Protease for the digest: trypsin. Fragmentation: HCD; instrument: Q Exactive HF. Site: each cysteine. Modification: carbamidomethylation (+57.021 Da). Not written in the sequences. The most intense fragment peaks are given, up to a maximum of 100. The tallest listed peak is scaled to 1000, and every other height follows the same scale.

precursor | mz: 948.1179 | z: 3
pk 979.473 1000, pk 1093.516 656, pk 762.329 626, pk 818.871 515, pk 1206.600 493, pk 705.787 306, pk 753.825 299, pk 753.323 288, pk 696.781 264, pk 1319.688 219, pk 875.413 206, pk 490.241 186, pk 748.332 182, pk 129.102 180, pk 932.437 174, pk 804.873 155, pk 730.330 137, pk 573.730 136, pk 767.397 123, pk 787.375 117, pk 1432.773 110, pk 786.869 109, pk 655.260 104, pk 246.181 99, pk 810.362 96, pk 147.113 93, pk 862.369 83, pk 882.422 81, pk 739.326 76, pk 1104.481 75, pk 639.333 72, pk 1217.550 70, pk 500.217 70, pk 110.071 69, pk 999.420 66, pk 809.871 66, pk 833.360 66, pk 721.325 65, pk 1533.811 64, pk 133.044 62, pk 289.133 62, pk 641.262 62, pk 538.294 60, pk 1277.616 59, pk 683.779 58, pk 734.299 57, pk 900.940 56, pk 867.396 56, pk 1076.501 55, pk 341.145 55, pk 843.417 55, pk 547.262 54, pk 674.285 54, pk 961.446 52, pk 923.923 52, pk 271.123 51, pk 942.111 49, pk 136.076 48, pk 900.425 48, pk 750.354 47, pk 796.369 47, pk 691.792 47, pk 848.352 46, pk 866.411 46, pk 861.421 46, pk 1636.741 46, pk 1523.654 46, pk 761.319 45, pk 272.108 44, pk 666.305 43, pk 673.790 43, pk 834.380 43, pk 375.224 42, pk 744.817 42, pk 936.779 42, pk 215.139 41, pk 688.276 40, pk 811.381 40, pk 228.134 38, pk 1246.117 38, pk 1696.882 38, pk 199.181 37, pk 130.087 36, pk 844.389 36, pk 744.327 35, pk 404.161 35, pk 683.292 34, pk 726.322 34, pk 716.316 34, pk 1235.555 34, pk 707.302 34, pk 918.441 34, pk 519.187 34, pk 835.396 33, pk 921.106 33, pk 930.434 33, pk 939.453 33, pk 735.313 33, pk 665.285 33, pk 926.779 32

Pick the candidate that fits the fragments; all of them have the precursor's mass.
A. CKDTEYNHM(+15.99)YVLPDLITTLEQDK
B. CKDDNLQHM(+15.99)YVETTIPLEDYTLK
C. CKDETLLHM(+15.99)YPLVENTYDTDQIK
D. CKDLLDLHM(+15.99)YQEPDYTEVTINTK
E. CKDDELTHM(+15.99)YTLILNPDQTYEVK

Select E (CKDDELTHM(+15.99)YTLILNPDQTYEVK).

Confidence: almost certain, 99%
Fragment annotation:
- y1 +K, 147.113
- y2 +V, 246.181
- y3 +E, 375.224
- y5 +TY, 639.333
- y6 +Q, 767.397
- y7 +D, 882.422
- y8 +P, 979.473
- y8²⁺, 490.241
- y9 +N, 1093.516
- y9²⁺, 547.262
- y10 +L, 1206.600
- y11 +I, 1319.688
- y12 +L, 1432.773
- y13 +T, 1533.811
- y14 +Y, 1696.882
- y21²⁺, 1277.616
- b2 +CK, 289.133
- b3 +D, 404.161
- b4 +D, 519.187
- b6 +EL, 761.319
- b7 +T, 862.369
- b8 +H, 999.420
- b8²⁺, 500.217
- b9²⁺ +M(+15.99), 573.730
- b10²⁺ +Y, 655.260
- b11²⁺ +T, 705.787
- b12 +L, 1523.654
- b12²⁺, 762.329
- b13 +I, 1636.741
- b13²⁺, 818.871
- b14²⁺ +L, 875.413
- b15²⁺ +N, 932.437
- y1-H2O, 129.102
- y1-NH3, 130.087
- b2-H2O, 271.123
- b2-NH3, 272.108
- b11-H2O²⁺, 696.781
- b12-H2O²⁺, 753.323
- b13-H2O²⁺, 809.871
- b13-NH3²⁺, 810.362
- b14-H2O²⁺, 866.411
- b15-NH3²⁺, 923.923
- a1, 133.044
- prec-CH4SO³⁺, 926.779
- prec-H2O³⁺, 942.111
- internal LT, 215.139
- internal LN, 228.134
- internal PDQ, 341.145
- internal PDQTYE, 734.299
- immonium H, 110.071
- immonium Y, 136.076
- b12-H2O²⁺ 13C, 753.825